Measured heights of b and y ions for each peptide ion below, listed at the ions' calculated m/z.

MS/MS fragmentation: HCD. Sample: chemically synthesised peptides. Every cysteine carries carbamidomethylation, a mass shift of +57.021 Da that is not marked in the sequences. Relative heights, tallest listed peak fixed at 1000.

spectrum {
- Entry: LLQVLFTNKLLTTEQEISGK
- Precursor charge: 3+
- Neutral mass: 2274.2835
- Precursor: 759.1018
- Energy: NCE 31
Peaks
> 355.23 1000 b3
> 911.50 797 y16^2+
> 992.49 786 y9
> 854.96 653 y15^2+
> 227.18 545 b2
> 961.04 528 y17^2+
> 1105.57 514 y10
> 1025.06 465 y18^2+
> 891.44 449 y8
> 291.17 437 y3
> 454.30 396 b4
> 781.43 280 y14^2+
> 1218.66 258 y11
> 790.39 239 y7
> 661.35 232 y6
> 533.29 196 y5
> 404.25 186 y4
> 567.39 174 b5
> 204.13 166 y2
> 147.11 159 y1
> 1170.72 139 b10
> 730.90 133 y13^2+
> 1057.64 100 b9
> 714.45 67 b6
> 1460.80 64 y13
> 1346.75 61 y12
> 673.88 57 y12^2+
> 1561.84 57 y14
> 929.55 54 b8
> 496.75 48 y9^2+
> 529.32 47 b9^2+
}

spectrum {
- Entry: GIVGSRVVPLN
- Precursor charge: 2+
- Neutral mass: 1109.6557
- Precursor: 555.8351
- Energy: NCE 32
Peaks
> 768.47 1000 b8
> 343.20 406 y3
> 841.49 263 y8
> 940.56 222 y9
> 978.61 177 b10
> 669.40 172 b7
> 133.06 169 y1
> 433.27 122 b9^2+
> 171.11 122 b2
> 570.34 72 b6
> 246.14 47 y2
> 270.18 35 b3
> 384.74 34 b8^2+
> 784.47 30 y7
> 442.27 15 y4
}

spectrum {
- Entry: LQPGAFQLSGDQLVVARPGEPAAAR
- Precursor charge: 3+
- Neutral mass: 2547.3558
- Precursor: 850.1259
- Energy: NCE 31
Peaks
> 1154.11 1000 y23^2+
> 847.45 743 y17^2+
> 903.99 590 y18^2+
> 242.15 417 b2
> 968.02 308 y19^2+
> 968.03 308 b19^2+
> 1041.56 304 y20^2+
> 803.94 254 y16^2+
> 717.91 245 y14^2+
> 485.28 122 y5
> 1105.59 122 y22^2+
> 614.33 114 y6
> 614.33 114 b6
> 768.40 83 y8
> 175.12 78 y1
> 1077.08 73 y21^2+
> 775.43 59 y15^2+
> 547.81 55 y11^2+
> 653.88 28 y13^2+
> 498.27 27 y10^2+
> 467.26 24 b5
> 339.20 16 b3
> 462.75 12 y9^2+
> 742.39 12 b7
> 396.22 12 b4
> 317.19 10 y3
}

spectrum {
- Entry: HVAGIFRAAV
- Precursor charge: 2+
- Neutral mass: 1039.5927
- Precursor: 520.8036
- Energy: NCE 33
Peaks
> 804.47 1000 y8
> 237.13 525 b2
> 903.54 266 y9
> 733.44 149 y7
> 563.33 38 y5
> 308.17 29 b3
> 462.26 19 b9^2+
> 676.41 18 y6
> 478.28 17 b5
> 391.23 12 b7^2+
> 365.19 11 b4
> 416.26 11 y4
> 426.75 8 b8^2+
> 118.09 7 y1
> 189.12 6 y2
> 625.35 5 b6
> 260.16 1 y3
> 781.45 1 b7
> 923.52 1 b9
}